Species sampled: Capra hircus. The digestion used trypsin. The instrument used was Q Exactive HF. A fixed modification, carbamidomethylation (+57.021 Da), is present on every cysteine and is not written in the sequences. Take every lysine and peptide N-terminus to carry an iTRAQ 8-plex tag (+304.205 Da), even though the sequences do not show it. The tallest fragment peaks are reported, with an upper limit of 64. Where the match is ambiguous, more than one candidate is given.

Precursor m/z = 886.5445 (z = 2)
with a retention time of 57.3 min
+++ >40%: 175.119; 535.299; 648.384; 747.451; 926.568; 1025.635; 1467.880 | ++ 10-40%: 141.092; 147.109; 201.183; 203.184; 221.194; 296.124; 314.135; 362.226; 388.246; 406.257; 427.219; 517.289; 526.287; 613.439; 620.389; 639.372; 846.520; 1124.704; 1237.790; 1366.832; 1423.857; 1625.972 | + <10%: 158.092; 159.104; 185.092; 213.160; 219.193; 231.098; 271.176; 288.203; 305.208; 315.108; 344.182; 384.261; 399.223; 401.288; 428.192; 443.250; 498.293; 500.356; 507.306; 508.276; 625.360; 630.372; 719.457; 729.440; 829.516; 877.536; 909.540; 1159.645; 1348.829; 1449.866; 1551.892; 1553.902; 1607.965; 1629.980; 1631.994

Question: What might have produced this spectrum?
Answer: TELVVPSELVLLR (99%)

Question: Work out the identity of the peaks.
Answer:
y1-NH3 158.092
y1 175.119
internal PS 185.092
internal LV 213.160
y2-NH3 271.176
y2 288.203
internal PSE-H2O 296.124
internal PSE 314.135
y3-NH3 384.261
y3 401.288
b1 406.257
internal PSEL 427.219
y4 500.356
a2 507.306
b2-H2O 517.289
internal PSELV 526.287
b2 535.299
y5 613.439
a3 620.389
b3-H2O 630.372
internal PSELVL 639.372
b3 648.384
a4 719.457
b4-H2O 729.440
b4 747.451
y7 829.516
b5 846.520
p-H2O^2+ 877.536
y8-NH3 909.540
y8 926.568
y9 1025.635
y10 1124.704
b8 1159.645
y11 1237.790
y12-H2O 1348.829
y12 1366.832

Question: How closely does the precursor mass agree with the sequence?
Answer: Calculated m/z: 886.5454; error: -1.0 ppm.

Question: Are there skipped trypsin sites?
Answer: Missed sites: 0.